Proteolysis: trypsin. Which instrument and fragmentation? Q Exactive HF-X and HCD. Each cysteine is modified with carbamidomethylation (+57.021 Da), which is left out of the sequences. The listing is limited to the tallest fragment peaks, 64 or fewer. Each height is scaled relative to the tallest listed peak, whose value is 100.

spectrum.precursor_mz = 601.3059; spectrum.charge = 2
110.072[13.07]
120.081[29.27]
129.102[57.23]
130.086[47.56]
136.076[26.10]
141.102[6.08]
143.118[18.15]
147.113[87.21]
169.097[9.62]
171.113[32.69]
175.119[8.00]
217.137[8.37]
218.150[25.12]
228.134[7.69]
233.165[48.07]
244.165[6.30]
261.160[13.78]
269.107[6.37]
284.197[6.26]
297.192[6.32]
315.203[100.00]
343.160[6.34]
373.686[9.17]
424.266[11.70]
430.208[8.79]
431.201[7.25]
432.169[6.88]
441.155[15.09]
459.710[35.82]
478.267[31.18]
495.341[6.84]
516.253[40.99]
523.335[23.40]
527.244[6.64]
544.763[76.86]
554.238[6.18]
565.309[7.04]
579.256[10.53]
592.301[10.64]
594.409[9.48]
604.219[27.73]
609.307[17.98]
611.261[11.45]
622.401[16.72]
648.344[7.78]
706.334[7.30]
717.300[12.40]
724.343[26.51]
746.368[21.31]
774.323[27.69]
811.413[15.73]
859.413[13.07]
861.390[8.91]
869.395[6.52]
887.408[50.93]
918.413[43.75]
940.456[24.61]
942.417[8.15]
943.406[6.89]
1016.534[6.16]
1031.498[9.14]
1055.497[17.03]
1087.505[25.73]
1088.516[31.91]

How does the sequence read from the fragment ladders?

The precursor appears at m/z 601.3059 with charge 2+; its neutral mass is 1200.597 Da.

y ions, from the C-terminus, starting at water plus a proton (19.018):
y1 147.113: +128.095 = K
y2 218.150: +71.037 = A
y3 315.203: +97.053 = P
y4 478.267: +163.064 = Y
y5 609.307: +131.040 = M
y6 746.368: +137.061 = H
y7 861.390: +115.022 = D
y8 918.413: +57.023 = G
y9 1031.498: +113.085 = L/I
y10 1088.516: +57.018 = G
The whole peptide (MH+) lies 113.09 above the last y ion, matching L/I

b ions in order from the N-terminus, measured from a proton (1.007):
b2 171.113: +170.106 = a gap that fits A + V, or G + L/I (order open)
b3 284.197: +113.084 = L/I
b(n) 724.343: +440.146 = a gap (residues unknown)
b(n) 887.408: +163.065 = Y
b(n) 1055.497: +168.089 = a gap that fits A + P (order open)
Taking water and the last b ion from MH+ leaves 128.10 = K

The spectrum matches LGLGDHMYPAK, whose calculated mass is 1200.596 Da. The masses do not tell L from I, so that choice is not read from the ladders.

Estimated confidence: 0.99
Annotation: 147.11 -> y1 +K; 218.15 -> y2 +A; 315.20 -> y3 +P; 478.27 -> y4 +Y; 609.31 -> y5 +M; 746.37 -> y6 +H; 373.69 -> y6++; 861.39 -> y7 +D; 431.20 -> y7++; 918.41 -> y8 +G; 459.71 -> y8++; 1031.50 -> y9 +L; 516.25 -> y9++; 1088.52 -> y10 +G; 544.76 -> y10++; 171.11 -> b2 +LG; 284.20 -> b3 +L; 724.34 -> b7; 887.41 -> b8 +Y; 1055.50 -> b10 +PA; 129.10 -> y1-H2O; 130.09 -> y1-NH3; 297.19 -> y3-H2O; 706.33 -> b7-H2O; 869.40 -> b8-H2O; 143.12 -> a2; 859.41 -> a8; 592.30 -> p-H2O++; 141.10 -> int PA-CO; 169.10 -> int PA; 228.13 -> int GLG; 269.11 -> int HM; 343.16 -> int GLGD; 432.17 -> int HMY; 441.16 -> int GDHM; 110.07 -> immonium H; 136.08 -> immonium Y